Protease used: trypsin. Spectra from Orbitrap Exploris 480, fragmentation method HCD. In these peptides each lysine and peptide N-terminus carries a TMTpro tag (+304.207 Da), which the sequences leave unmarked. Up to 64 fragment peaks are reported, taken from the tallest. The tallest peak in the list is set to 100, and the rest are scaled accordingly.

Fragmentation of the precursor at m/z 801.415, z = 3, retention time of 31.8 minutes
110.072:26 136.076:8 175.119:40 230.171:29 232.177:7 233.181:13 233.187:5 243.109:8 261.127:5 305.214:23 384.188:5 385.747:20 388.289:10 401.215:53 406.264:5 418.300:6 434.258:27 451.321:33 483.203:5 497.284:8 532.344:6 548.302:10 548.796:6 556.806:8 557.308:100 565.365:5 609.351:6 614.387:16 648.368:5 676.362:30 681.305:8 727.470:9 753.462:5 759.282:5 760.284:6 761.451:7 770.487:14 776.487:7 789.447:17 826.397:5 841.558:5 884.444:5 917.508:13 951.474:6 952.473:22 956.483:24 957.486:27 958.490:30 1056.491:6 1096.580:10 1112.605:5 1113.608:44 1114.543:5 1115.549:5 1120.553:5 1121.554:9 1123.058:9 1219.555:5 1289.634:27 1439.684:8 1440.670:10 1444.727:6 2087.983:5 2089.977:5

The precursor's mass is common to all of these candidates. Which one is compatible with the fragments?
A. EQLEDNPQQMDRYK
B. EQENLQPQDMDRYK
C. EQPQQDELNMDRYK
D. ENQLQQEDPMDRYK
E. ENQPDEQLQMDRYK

Answer: D

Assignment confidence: 0.99
Peaks accounted for: {"y1": 451.32, "y2": 614.39, "y3": 770.49, "y3(2+)": 385.75, "y6": 1113.61, "y6(2+)": 557.31, "b1": 434.26, "b2": 548.30, "b3": 676.36, "b4": 789.45, "b5": 917.51, "b8": 1289.63, "y3-NH3": 753.46, "y6-NH3": 1096.58, "y6-NH3(2+)": 548.80, "a1": 406.26, "a3": 648.37, "a4": 761.45, "int NQ": 243.11, "imm(Y)": 136.08, "whole tag": 305.21}